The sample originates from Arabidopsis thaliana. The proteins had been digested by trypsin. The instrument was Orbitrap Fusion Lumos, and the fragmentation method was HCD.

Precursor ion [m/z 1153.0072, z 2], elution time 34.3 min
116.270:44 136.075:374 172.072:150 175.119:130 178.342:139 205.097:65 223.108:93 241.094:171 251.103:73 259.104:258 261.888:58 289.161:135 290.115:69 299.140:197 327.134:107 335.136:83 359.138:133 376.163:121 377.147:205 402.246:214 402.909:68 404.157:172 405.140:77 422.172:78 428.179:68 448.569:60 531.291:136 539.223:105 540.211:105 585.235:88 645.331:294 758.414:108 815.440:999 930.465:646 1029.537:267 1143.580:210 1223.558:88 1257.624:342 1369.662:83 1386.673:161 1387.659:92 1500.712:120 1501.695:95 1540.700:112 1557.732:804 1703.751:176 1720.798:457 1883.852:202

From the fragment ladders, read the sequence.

Neutral mass 2304.000 Da (precursor m/z 1153.0072, 2+).

y series, read from the C-terminus, beginning at water plus a proton (19.018):
y1 175.119: +156.101 = R
y2 289.161: +114.042 = N
y3 402.246: +113.085 = L/I
y4 531.291: +129.045 = E
y5 645.331: +114.040 = N
y6 758.414: +113.083 = L/I
y7 815.440: +57.026 = G
y8 930.465: +115.025 = D
y9 1029.537: +99.072 = V
y10 1143.580: +114.043 = N
y11 1257.624: +114.044 = N
y12 1386.673: +129.049 = E
y13 1500.712: +114.039 = N
y14 1557.732: +57.020 = G
y15 1720.798: +163.066 = Y
y16 1883.852: +163.054 = Y
From the final y ion to the full peptide (MH+): 421.16 = residues left unassigned

b ladder, read from the N-terminal end, beginning with a proton (1.007):
b2 172.072: +171.065 = a gap that could be G + N
b3 259.104: +87.032 = S
b4 422.172: +163.068 = Y
b5 585.235: +163.063 = Y

Reading, N- to C-terminus: [171.065 Da]SYYYGNENNVDGLNELNR (unresolved stretches are given as masses). L stands for leucine or isoleucine, which have the same mass.

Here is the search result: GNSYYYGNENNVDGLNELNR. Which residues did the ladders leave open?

GN accounts for the 171.065 gap (calc. 171.064).
The peptide's calculated mass is 2304.004 Da.

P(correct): 99%
Peaks accounted for: 136.075 is imm. Y, 172.072 is b2, 175.119 is y1, 223.108 is internal-SY-CO, 241.094 is b3-H2O, 251.103 is internal-SY, 259.104 is b3, 289.161 is y2, 299.140 is internal-YY-CO, 327.134 is internal-YY, 335.136 is internal-YGN, 402.246 is y3, 404.157 is b4-H2O, 405.140 is b4-NH3, 422.172 is b4, 531.291 is y4, 585.235 is b5, 645.331 is y5, 758.414 is y6, 815.440 is y7, 930.465 is y8, 1029.537 is y9, 1143.580 is y10, 1257.624 is y11, 1386.673 is y12, 1500.712 is y13, 1540.700 is y14-NH3, 1557.732 is y14, 1703.751 is y15-NH3, 1720.798 is y15, 1883.852 is y16